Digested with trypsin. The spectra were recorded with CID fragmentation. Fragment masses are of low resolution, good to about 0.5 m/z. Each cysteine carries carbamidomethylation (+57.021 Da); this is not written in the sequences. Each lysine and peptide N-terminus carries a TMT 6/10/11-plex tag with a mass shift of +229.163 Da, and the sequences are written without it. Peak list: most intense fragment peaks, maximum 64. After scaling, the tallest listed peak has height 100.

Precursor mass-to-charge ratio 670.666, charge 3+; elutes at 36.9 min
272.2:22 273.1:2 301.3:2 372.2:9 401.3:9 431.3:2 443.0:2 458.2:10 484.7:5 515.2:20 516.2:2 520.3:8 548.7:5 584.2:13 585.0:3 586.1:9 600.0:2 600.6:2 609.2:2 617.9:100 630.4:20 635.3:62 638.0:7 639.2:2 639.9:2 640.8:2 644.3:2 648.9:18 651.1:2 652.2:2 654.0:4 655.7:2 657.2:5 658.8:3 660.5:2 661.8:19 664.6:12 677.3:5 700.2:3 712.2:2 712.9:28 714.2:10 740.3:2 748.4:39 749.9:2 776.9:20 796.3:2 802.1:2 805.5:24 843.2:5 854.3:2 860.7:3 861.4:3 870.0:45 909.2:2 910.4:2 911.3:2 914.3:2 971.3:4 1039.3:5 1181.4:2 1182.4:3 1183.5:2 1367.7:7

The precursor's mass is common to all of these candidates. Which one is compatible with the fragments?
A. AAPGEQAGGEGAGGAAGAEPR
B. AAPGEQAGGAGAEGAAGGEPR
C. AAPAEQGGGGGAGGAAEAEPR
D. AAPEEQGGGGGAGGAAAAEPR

B, which is AAPGEQAGGAGAEGAAGGEPR.

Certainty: firm, 99%
Fragment ions: 272.2 = y2, 372.2 = b2, 401.3 = y3, 458.2 = y4, 515.2 = y5, 516.2 = y5 iso1, 520.3 = b10++, 548.7 = b11++, 584.2 = b12++, 586.1 = y6, 648.9 = b13++, 657.2 = y7, 664.6 = precursor-H2O+++, 677.3 = b14++, 712.9 = b15++, 714.2 = y8, 748.4 = b16++, 776.9 = b17++, 805.5 = b18++, 843.2 = y9, 854.3 = b7, 870.0 = b19++, 911.3 = b8, 914.3 = y10, 971.3 = y11